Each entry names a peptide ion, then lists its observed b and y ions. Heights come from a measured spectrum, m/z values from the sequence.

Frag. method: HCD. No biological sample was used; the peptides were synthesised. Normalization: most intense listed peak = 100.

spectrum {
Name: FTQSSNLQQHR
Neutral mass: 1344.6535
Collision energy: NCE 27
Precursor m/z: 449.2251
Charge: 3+
# Mass	rel_int	Annotation
175.119	25.00	y1
249.123	39.70	b2
312.178	30.13	y2
341.193	10.04	y5^2+
377.182	2.24	b3
398.215	13.34	y6^2+
440.236	52.64	y3
441.731	30.54	y7^2+
485.247	100.00	y8^2+
549.276	72.17	y9^2+
568.295	62.45	y4
599.800	92.72	y10^2+
665.289	4.99	b6
681.379	23.12	y5
778.373	2.77	b7
795.422	14.01	y6
882.454	25.49	y7
969.486	37.79	y8
}

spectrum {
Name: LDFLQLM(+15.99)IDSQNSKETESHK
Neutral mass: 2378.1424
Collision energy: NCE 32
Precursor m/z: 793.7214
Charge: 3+
# Mass	rel_int	Annotation
147.113	15.56	y1
229.118	53.76	b2
284.172	6.52	y2
371.204	21.36	y3
376.187	100.00	b3
489.271	6.40	b4
500.246	7.18	y4
601.294	18.76	y5
617.329	14.75	b5
637.802	30.81	y11^2+
695.316	22.36	y12^2+
730.337	15.84	y6
751.858	37.70	y13^2+
825.375	49.22	y14^2+
858.432	4.48	y7
881.917	77.39	y15^2+
945.464	13.40	y8
945.947	38.96	y16^2+
1002.489	21.20	y17^2+
1059.506	16.04	y9
1076.023	12.85	y18^2+
1133.536	14.01	y19^2+
1274.597	14.22	y11
1389.624	14.44	y12
}

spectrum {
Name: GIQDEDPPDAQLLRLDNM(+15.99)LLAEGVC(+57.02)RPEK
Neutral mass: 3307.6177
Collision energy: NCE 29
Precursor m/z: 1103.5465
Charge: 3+
# Mass	rel_int	Annotation
171.113	23.84	b2
299.171	38.89	b3
373.208	4.81	y3
414.198	22.17	b4
523.258	4.54	y9^2+
543.241	17.05	b5
658.268	40.36	b6
689.340	7.28	y5
766.882	11.80	y13^2+
788.408	5.50	y6
845.430	24.85	y7
958.988	6.06	y16^2+
974.472	15.00	y8
1045.510	25.51	y9
1072.072	10.93	y18^2+
1076.023	6.43	b19^2+
1158.594	11.93	y10
1171.620	15.53	y20^2+
1277.659	7.19	y22^2+
1326.186	100.00	y23^2+
1383.699	9.38	y24^2+
}

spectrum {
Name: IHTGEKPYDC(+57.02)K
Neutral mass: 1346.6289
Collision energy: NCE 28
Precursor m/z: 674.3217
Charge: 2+
# Mass	rel_int	Annotation
251.150	100.00	b2
352.198	23.34	b3
538.262	11.37	b5
617.780	46.51	y10^2+
666.357	7.86	b6
682.286	18.90	y5
926.473	6.79	b8
996.445	24.88	y8
1097.493	95.90	y9
}